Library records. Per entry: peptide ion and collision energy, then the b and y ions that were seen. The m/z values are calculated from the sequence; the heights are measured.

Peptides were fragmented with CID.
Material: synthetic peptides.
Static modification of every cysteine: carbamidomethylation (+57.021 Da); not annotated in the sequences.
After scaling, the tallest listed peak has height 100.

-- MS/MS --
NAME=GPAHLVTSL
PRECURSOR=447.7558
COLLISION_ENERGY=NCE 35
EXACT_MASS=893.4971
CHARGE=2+
|| mass || int || assignment ||
|| 132.1019 || 7.5 || y1 ||
|| 155.0815 || 1.4 || b2 ||
|| 182.0924 || 0.1 || b4++ ||
|| 219.1339 || 45.4 || y2 ||
|| 226.1186 || 0.9 || b3 ||
|| 288.1686 || 0.3 || b6++ ||
|| 320.1816 || 42.9 || y3 ||
|| 335.2001 || 0.6 || y6++ ||
|| 338.6925 || 3.0 || b7++ ||
|| 363.1775 || 8.2 || b4 ||
|| 370.7187 || 2.4 || y7++ ||
|| 382.2085 || 25.1 || b8++ ||
|| 419.2451 || 7.5 || y8++ ||
|| 419.2500 || 7.5 || y4 ||
|| 476.2616 || 9.6 || b5 ||
|| 532.3341 || 5.4 || y5 ||
|| 575.3300 || 100.0 || b6 ||
|| 669.3930 || 1.6 || y6 ||
|| 676.3777 || 86.0 || b7 ||
|| 740.4301 || 3.2 || y7 ||
|| 763.4097 || 48.6 || b8 ||
|| 837.4828 || 0.1 || y8 ||

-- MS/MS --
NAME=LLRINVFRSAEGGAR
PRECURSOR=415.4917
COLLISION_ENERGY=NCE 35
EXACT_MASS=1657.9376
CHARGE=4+
|| mass || int || assignment ||
|| 152.0924 || 0.4 || y3++ ||
|| 175.1190 || 1.0 || y1 ||
|| 180.6031 || 1.4 || y4++ ||
|| 192.1419 || 0.5 || b3++ ||
|| 227.1754 || 2.4 || b2 ||
|| 245.1244 || 0.2 || y5++ ||
|| 246.1561 || 1.2 || y2 ||
|| 268.4755 || 0.1 || y8+++ ||
|| 280.6430 || 0.1 || y6++ ||
|| 303.1775 || 1.8 || y3 ||
|| 305.7054 || 3.1 || b5++ ||
|| 317.4983 || 1.0 || y9+++ ||
|| 324.1590 || 0.1 || y7++ ||
|| 338.2187 || 0.4 || b8+++ ||
|| 360.1990 || 9.2 || y4 ||
|| 367.2293 || 0.3 || b9+++ ||
|| 383.2765 || 1.4 || b3 ||
|| 388.5354 || 0.4 || y11+++ ||
|| 390.9084 || 0.5 || b10+++ ||
|| 402.2096 || 3.5 || y8++ ||
|| 426.2301 || 0.3 || y12+++ ||
|| 428.7738 || 1.1 || b7++ ||
|| 478.2638 || 90.8 || y13+++ ||
|| 489.2416 || 1.0 || y5 ||
|| 495.6159 || 0.1 || b14+++ ||
|| 496.3606 || 2.4 || b4 ||
|| 506.8244 || 0.4 || b8++ ||
|| 515.9584 || 100.0 || y14+++ ||
|| 525.2780 || 8.8 || y10++ ||
|| 550.3404 || 0.4 || b9++ ||
|| 560.2787 || 0.1 || y6 ||
|| 582.2994 || 2.0 || y11++ ||
|| 585.8589 || 3.0 || b10++ ||
|| 610.4035 || 4.7 || b5 ||
|| 638.8415 || 1.3 || y12++ ||
|| 647.3107 || 0.2 || y7 ||
|| 650.3802 || 5.4 || b11++ ||
|| 678.8909 || 1.1 || b12++ ||
|| 707.4017 || 0.2 || b13++ ||
|| 709.4719 || 1.2 || b6 ||
|| 856.5403 || 0.1 || b7 ||

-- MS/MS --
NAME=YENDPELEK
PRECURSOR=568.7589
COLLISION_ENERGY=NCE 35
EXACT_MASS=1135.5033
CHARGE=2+
|| mass || int || assignment ||
|| 276.1554 || 4.9 || y2 ||
|| 293.1132 || 33.9 || b2 ||
|| 308.1711 || 0.2 || y5++ ||
|| 389.2395 || 7.9 || y3 ||
|| 407.1561 || 4.0 || b3 ||
|| 422.7060 || 1.7 || y7++ ||
|| 487.2273 || 2.5 || y8++ ||
|| 518.2820 || 1.5 || y4 ||
|| 522.1830 || 53.6 || b4 ||
|| 615.3348 || 98.8 || y5 ||
|| 619.2358 || 1.0 || b5 ||
|| 730.3618 || 13.2 || y6 ||
|| 748.2784 || 4.1 || b6 ||
|| 844.4047 || 100.0 || y7 ||
|| 861.3625 || 5.0 || b7 ||
|| 973.4473 || 10.3 || y8 ||
|| 990.4051 || 6.0 || b8 ||

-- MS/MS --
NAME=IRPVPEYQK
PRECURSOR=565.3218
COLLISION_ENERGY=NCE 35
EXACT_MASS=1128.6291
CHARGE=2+
|| mass || int || assignment ||
|| 270.1924 || 25.4 || b2 ||
|| 275.1714 || 8.2 || y2 ||
|| 282.1868 || 1.3 || b5++ ||
|| 284.1423 || 0.2 || y4++ ||
|| 332.6687 || 0.7 || y5++ ||
|| 346.7081 || 1.6 || b6++ ||
|| 367.2452 || 0.7 || b3 ||
|| 382.2029 || 0.5 || y6++ ||
|| 428.2398 || 11.4 || b7++ ||
|| 430.7292 || 2.2 || y7++ ||
|| 438.2347 || 59.4 || y3 ||
|| 466.3136 || 62.7 || b4 ||
|| 492.2691 || 9.9 || b8++ ||
|| 508.7798 || 7.6 || y8++ ||
|| 664.3301 || 55.2 || y5 ||
|| 692.4090 || 100.0 || b6 ||
|| 763.3985 || 1.0 || y6 ||
|| 855.4723 || 54.0 || b7 ||
|| 860.4512 || 73.9 || y7 ||
|| 983.5309 || 66.2 || b8 ||
|| 1016.5524 || 0.3 || y8 ||

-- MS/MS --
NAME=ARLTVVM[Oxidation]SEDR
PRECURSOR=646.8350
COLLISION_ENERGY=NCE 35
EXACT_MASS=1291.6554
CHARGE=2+
|| mass || int || assignment ||
|| 228.1455 || 11.7 || b2 ||
|| 271.1765 || 1.7 || b5++ ||
|| 290.1459 || 89.4 || y2 ||
|| 327.1316 || 1.6 || y5++ ||
|| 341.2296 || 3.2 || b3 ||
|| 394.2284 || 0.6 || b7++ ||
|| 419.1885 || 4.5 || y3 ||
|| 437.7444 || 1.2 || b8++ ||
|| 442.2773 || 5.6 || b4 ||
|| 476.7238 || 1.1 || y8++ ||
|| 502.2657 || 1.3 || b9++ ||
|| 506.2205 || 15.5 || y4 ||
|| 533.2659 || 3.1 || y9++ ||
|| 541.3456 || 17.4 || b5 ||
|| 559.7792 || 2.9 || b10++ ||
|| 611.3165 || 13.9 || y10++ ||
|| 640.4141 || 23.3 || b6 ||
|| 653.2559 || 4.2 || y5 ||
|| 752.3243 || 21.1 || y6 ||
|| 787.4495 || 16.6 || b7 ||
|| 851.3928 || 9.5 || y7 ||
|| 874.4815 || 4.2 || b8 ||
|| 952.4404 || 18.6 || y8 ||
|| 1003.5241 || 100.0 || b9 ||
|| 1065.5245 || 25.5 || y9 ||
|| 1118.5510 || 76.8 || b10 ||

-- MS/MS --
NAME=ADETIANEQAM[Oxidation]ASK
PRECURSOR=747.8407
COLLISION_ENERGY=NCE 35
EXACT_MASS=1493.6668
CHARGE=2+
|| mass || int || assignment ||
|| 234.1448 || 3.3 || y2 ||
|| 305.1819 || 8.3 || y3 ||
|| 316.1139 || 2.3 || b3 ||
|| 417.1616 || 6.9 || b4 ||
|| 447.7029 || 0.1 || y8++ ||
|| 452.2173 || 11.0 || y4 ||
|| 483.2215 || 0.7 || y9++ ||
|| 523.2545 || 16.4 || y5 ||
|| 530.2457 || 17.6 || b5 ||
|| 539.7635 || 1.3 || y10++ ||
|| 590.2874 || 3.1 || y11++ ||
|| 601.2828 || 9.9 || b6 ||
|| 651.3130 || 17.1 || y6 ||
|| 654.8087 || 5.9 || y12++ ||
|| 712.3221 || 1.0 || y13++ ||
|| 715.3257 || 12.3 || b7 ||
|| 780.3557 || 16.6 || y7 ||
|| 844.3683 || 5.9 || b8 ||
|| 894.3986 || 46.0 || y8 ||
|| 965.4357 || 100.0 || y9 ||
|| 972.4269 || 5.6 || b9 ||
|| 1043.4640 || 4.8 || b10 ||
|| 1078.5198 || 13.4 || y10 ||
|| 1179.5674 || 5.1 || y11 ||
|| 1190.4994 || 8.0 || b11 ||
|| 1261.5365 || 6.3 || b12 ||
|| 1308.6100 || 0.3 || y12 ||
|| 1348.5685 || 7.9 || b13 ||

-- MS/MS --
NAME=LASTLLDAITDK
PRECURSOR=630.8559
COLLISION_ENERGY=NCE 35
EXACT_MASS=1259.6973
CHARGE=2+
|| mass || int || assignment ||
|| 185.1284 || 3.9 || b2 ||
|| 262.1397 || 3.1 || y2 ||
|| 272.1605 || 3.4 || b3 ||
|| 363.1874 || 24.6 || y3 ||
|| 373.2082 || 4.7 || b4 ||
|| 444.7555 || 1.2 || y8++ ||
|| 476.2715 || 13.9 || y4 ||
|| 486.2922 || 30.9 || b5 ||
|| 495.2793 || 0.5 || y9++ ||
|| 538.7953 || 15.6 || y10++ ||
|| 547.3086 || 14.6 || y5 ||
|| 574.3139 || 0.9 || y11++ ||
|| 599.3763 || 17.5 || b6 ||
|| 662.3356 || 51.2 || y6 ||
|| 714.4033 || 7.8 || b7 ||
|| 775.4196 || 100.0 || y7 ||
|| 785.4404 || 7.4 || b8 ||
|| 888.5037 || 24.5 || y8 ||
|| 898.5244 || 13.6 || b9 ||
|| 989.5513 || 13.4 || y9 ||
|| 999.5721 || 2.7 || b10 ||
|| 1076.5834 || 55.2 || y10 ||
|| 1114.5990 || 2.5 || b11 ||
|| 1147.6205 || 3.1 || y11 ||